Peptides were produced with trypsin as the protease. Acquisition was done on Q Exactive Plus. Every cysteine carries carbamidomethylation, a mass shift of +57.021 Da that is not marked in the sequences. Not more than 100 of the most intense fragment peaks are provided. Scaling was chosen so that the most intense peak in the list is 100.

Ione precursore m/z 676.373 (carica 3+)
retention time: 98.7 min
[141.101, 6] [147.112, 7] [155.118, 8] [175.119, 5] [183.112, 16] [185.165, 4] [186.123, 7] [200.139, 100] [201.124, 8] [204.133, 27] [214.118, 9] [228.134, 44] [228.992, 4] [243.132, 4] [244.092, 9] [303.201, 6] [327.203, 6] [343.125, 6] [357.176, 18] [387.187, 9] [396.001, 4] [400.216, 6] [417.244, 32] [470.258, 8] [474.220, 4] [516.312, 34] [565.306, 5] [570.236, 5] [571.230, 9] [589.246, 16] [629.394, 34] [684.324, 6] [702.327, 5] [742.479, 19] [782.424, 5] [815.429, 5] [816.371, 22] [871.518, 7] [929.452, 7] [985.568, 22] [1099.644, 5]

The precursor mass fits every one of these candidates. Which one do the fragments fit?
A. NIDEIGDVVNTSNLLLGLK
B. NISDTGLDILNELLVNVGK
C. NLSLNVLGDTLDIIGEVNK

Candidate B. Ion matches (b and y): 2 for A, 12 for B and 2 for C.

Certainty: 99%
What each peak is:
  147.112 y1
  183.112 int IS-H2O
  186.123 y2-H2O
  200.139 a2
  201.124 int IS
  204.133 y2
  214.118 int VN
  228.134 b2
  243.132 int EL
  244.092 int NE
  303.201 y3
  327.203 int LVN
  357.176 int LNE
  387.187 int DTGL
  400.216 y4-NH3
  417.244 y4
  470.258 int ILNE
  516.312 y5
  571.230 b6-NH3
  629.394 y6
  742.479 y7
  816.371 b8
  871.518 y8
  929.452 b9
  985.568 y9